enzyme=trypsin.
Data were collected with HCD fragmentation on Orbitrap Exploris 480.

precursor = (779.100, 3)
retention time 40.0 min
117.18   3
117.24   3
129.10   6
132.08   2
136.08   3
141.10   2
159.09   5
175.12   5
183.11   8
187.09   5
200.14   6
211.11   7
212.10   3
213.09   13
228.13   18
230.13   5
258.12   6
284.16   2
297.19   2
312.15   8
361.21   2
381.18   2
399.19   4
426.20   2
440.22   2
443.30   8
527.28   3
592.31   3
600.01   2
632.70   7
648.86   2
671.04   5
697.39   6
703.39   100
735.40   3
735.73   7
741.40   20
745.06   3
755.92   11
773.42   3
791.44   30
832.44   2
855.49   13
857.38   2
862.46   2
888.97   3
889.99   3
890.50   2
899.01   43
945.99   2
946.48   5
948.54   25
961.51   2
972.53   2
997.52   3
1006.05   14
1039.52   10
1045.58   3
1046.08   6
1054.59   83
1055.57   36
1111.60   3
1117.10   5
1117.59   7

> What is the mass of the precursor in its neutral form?
2334.278 Da = 3 × (m/z − 1.00728).

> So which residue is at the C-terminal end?
R (arginine).

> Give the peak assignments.
703.39  y_18+++
1054.59  y_18++
899.01  y_15++
791.44  y_13++
948.54  y_16++
741.40  y_19+++
228.13  b_2
1006.05  y_17++
855.49  y_14++
213.09  int PD
755.92  y_12++
312.15  int PDV
211.11  b_2-NH3
1046.08  y_18-NH3++
200.14  a_2
671.04  y_17+++
175.12  y_1
399.19  int PDVS
136.08  imm. Y
592.31  y_9++
212.10  int NP
773.42  prec-NH3+++
1045.58  y_18-H2O++
889.99  y_15-H2O++
1111.60  y_19++
361.21  y_5++
832.44  y_6-H2O
648.86  y_10++
297.19  a_3
426.20  int NPDV
440.22  b_4

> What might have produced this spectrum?
INPDVSKATLLGIYENLYRR (confident)